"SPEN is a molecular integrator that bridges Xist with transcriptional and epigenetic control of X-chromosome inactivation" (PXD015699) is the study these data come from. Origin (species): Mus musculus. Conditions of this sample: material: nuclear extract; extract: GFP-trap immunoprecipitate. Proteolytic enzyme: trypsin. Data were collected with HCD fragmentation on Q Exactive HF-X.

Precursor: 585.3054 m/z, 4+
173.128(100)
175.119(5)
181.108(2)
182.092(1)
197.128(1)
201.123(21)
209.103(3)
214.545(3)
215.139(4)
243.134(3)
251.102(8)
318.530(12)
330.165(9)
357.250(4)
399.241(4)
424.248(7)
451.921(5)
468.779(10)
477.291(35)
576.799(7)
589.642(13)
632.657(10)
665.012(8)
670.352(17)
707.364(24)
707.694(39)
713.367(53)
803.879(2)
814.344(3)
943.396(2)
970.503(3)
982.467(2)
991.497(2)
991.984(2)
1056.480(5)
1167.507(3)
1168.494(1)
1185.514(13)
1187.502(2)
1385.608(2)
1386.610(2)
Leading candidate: SIELEHFEERDKRPRPGSR
Probability: 90%
PTMs: none
Chemical formula: C99H160N34O32
Monoisotopic mass: 2337.1938 Da
Precursor mass error: -0.6 ppm
Bond coverage: 6 of 18
Species: Mus musculus
Residues the ladder does not order: S1-I2, E5-E8, E9-D11, K12-S18
Matched peaks: 175.119 is y_1 +R; 477.291 is y_8++; 318.530 is y_8+++; 451.921 is y_11+++ +ERD; 632.657 is y_15+++; 670.352 is y_16+++ +L; 713.367 is y_17+++ +E; 201.123 is b_2 +SI; 330.165 is b_3 +E; 468.779 is y_8-NH3++; 173.128 is a_2; 215.139 is int. IE-CO; 243.134 is int. IE